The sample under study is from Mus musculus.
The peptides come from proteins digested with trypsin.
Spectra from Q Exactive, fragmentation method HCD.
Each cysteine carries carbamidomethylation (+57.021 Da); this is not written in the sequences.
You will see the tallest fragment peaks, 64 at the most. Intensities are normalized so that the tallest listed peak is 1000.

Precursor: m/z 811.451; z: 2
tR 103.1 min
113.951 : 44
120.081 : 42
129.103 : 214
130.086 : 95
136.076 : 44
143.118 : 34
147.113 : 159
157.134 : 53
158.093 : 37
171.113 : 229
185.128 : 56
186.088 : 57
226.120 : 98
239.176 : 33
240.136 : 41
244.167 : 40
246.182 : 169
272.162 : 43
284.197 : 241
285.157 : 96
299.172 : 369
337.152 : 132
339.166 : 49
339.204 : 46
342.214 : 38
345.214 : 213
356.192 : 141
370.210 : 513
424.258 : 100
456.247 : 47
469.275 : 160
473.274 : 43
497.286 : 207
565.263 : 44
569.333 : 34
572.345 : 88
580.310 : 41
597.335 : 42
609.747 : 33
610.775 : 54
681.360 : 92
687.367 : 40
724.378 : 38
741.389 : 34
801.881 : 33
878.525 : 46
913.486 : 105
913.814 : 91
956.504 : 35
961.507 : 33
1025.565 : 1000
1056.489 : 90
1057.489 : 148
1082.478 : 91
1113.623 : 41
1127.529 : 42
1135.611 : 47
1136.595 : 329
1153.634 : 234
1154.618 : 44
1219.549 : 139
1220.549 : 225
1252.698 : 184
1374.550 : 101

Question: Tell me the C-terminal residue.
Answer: It is lysine (K).

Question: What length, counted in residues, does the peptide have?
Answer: Peptide length = 15 residues.

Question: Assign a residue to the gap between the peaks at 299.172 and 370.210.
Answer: Spacing 71.038 -> alanine (A), residue mass 71.037.

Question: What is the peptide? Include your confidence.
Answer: ALNAVQPQLDVQPTK (firm, 99%)

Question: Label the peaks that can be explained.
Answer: 129.103 = y1-H2O+, 130.086 = y1-NH3+, 143.118 = AV-CO internal, 147.113 = y1+, 157.134 = a2+, 158.093 = NA-CO internal, 171.113 = AV internal, 185.128 = b2+, 186.088 = NA internal, 226.120 = QP internal, 285.157 = NAV internal, 299.172 = b3+, 339.204 = PQL internal, 342.214 = a4+, 345.214 = y3+, 370.210 = b4+, 456.247 = y4-NH3+, 469.275 = b5+, 473.274 = y4+, 572.345 = y5+, 580.310 = b6-NH3+, 597.335 = b6+, 681.360 = PQLDVQ internal, 687.367 = y6+, 1025.565 = y9+, 1135.611 = y10-H2O+, 1136.595 = y10-NH3+, 1153.634 = y10+, 1252.698 = y11+

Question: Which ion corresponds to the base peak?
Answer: For m/z 1025.565, the assignment is y9+: the last 9 residues (PQLDVQPTK), charge 1+.

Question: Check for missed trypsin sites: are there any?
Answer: No missed cleavages.